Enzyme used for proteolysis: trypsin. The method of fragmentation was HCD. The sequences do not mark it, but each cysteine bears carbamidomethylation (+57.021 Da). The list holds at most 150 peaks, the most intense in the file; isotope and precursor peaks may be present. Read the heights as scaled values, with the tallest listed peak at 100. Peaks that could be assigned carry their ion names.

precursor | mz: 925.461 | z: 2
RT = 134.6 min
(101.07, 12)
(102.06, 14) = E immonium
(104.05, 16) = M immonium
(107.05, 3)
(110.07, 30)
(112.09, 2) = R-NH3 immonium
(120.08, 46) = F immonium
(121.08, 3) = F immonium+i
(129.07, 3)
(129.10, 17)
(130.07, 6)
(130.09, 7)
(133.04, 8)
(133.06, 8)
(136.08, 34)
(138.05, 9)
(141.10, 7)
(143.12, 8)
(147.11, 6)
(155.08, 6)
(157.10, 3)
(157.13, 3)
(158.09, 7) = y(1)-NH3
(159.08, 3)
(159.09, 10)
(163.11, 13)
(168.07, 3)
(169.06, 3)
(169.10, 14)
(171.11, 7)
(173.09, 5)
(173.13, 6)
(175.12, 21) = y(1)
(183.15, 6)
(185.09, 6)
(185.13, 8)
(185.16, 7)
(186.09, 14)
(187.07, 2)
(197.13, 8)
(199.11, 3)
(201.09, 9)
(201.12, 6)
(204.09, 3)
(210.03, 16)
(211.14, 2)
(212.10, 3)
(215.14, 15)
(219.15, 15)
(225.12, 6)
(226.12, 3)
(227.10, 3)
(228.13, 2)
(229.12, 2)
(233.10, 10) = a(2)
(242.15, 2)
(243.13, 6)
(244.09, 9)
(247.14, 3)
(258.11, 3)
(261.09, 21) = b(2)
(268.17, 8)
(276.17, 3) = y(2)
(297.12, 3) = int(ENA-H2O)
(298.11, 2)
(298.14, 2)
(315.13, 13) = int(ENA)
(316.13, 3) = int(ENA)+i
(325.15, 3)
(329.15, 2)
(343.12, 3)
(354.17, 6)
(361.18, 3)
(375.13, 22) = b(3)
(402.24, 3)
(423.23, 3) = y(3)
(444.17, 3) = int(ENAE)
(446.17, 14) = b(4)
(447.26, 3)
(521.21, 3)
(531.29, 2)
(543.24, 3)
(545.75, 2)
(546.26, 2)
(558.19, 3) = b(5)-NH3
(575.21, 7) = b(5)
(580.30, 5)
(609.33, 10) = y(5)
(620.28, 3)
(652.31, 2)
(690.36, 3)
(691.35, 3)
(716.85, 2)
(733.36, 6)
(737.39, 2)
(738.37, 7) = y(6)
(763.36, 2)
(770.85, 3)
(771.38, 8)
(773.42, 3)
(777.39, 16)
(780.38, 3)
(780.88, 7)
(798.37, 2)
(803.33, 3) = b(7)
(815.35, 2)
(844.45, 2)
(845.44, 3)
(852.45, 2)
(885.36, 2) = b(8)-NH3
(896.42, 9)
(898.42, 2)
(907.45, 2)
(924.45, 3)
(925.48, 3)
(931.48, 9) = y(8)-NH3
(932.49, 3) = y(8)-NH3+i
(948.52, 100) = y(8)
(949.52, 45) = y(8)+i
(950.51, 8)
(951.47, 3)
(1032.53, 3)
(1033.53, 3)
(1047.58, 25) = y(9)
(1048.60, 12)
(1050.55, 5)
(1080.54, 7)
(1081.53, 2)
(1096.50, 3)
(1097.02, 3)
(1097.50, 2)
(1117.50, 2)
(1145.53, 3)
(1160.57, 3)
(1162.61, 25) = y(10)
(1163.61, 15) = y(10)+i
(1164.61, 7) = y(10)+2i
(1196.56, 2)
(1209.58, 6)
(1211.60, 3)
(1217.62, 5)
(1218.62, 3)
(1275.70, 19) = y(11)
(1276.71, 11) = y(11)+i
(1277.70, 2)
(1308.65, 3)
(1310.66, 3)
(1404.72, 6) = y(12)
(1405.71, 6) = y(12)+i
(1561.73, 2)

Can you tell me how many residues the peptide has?
Residue count: 16.

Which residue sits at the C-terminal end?
Arginine, symbol R.

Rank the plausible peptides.
* MENAELDVPIQ(deam)SVFTR 90%

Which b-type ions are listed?
b2, b3, b4, b5 and b7.

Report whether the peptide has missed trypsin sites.
No missed sites.

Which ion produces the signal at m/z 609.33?
You are looking at y(5) at m/z 609.33, which corresponds to the last 5 residues (SVFTR), charge 1+.

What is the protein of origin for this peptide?
Thrombospondin-1 (THBS1, P07996), residues 174 to 189.